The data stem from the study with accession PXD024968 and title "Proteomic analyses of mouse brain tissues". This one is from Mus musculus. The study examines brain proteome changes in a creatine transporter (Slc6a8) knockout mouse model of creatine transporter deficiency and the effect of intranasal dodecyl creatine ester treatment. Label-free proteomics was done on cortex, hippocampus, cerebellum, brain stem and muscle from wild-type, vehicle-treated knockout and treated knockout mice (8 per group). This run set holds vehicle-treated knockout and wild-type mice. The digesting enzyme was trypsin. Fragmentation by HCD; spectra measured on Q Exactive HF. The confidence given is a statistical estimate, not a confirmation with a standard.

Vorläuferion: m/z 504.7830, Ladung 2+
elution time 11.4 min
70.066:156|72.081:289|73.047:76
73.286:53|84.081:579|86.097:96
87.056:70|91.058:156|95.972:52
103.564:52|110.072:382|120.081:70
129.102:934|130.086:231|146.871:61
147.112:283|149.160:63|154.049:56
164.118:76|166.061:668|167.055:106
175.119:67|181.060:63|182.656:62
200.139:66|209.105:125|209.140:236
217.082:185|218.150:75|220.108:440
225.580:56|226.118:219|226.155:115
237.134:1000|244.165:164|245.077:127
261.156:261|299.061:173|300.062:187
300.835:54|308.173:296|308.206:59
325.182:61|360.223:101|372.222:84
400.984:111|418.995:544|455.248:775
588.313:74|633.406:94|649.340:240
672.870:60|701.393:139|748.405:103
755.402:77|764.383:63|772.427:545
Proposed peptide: VHALNNVNK - high, 99%
Modified residues: none
Share of listed intensity explained: 59%
Source protein: Dystrophin (Dmd, P11531)
Residues: 71-79
Order taken from the database: none
Explained peaks:
m/z 237.134: b(2)
m/z 129.102: y(1)-H2O
m/z 455.248: y(8)^2
m/z 84.081: imm(K-NH3)
m/z 772.427: y(7)
m/z 110.072: imm(H)
m/z 308.173: b(3)
m/z 72.081: imm(V)
m/z 147.112: y(1)
m/z 261.156: y(2)
m/z 649.340: b(6)
m/z 209.140: a(2)
m/z 130.086: y(1)-NH3
m/z 701.393: y(6)
m/z 209.105: internal-HA
m/z 748.405: b(7)
m/z 360.223: y(3)
m/z 86.097: imm(L/I)
m/z 755.402: y(7)-NH3
m/z 588.313: y(5)
m/z 87.056: imm(N)